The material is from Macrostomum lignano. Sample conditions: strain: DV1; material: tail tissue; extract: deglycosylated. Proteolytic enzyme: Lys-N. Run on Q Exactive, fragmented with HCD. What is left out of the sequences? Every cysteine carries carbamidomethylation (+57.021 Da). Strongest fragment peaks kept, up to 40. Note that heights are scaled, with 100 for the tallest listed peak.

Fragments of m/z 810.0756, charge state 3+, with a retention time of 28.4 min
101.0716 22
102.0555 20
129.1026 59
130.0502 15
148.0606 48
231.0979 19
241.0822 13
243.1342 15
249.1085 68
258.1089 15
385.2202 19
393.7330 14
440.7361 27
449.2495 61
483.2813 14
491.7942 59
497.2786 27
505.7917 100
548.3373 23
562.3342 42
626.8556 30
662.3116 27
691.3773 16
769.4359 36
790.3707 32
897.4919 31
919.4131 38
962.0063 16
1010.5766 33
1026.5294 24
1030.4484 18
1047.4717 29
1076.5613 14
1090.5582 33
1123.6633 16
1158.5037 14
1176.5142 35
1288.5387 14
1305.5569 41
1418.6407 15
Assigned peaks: imm Q 101.0716 | imm E 102.0555 | y1-H2O 130.0502 | y1 148.0606 | y2-H2O 231.0979 | int. LE 243.1342 | y2 249.1085 | int. EQ 258.1089 | b7++ 385.2202 | b8-NH3++ 440.7361 | b8++ 449.2495 | b9-NH3++ 497.2786 | b9++ 505.7917 | b10++ 562.3342 | b11++ 626.8556 | y5 662.3116 | b12++ 691.3773 | b7 769.4359 | y6 790.3707 | b8 897.4919 | y7 919.4131 | b16++ 962.0063 | b9 1010.5766 | b17++ 1026.5294 | y8-NH3 1030.4484 | y8 1047.4717 | b18++ 1090.5582 | b10 1123.6633 | y9-H2O 1158.5037 | y9 1176.5142 | y10-NH3 1288.5387 | y10 1305.5569 | y11 1418.6407
Rank 1: KAARLNDQLLEEQEQREQTE (prob. 99%)
Error: +2.5 ppm
Explained intensity: 83%
Cleavages seen: 13 of 19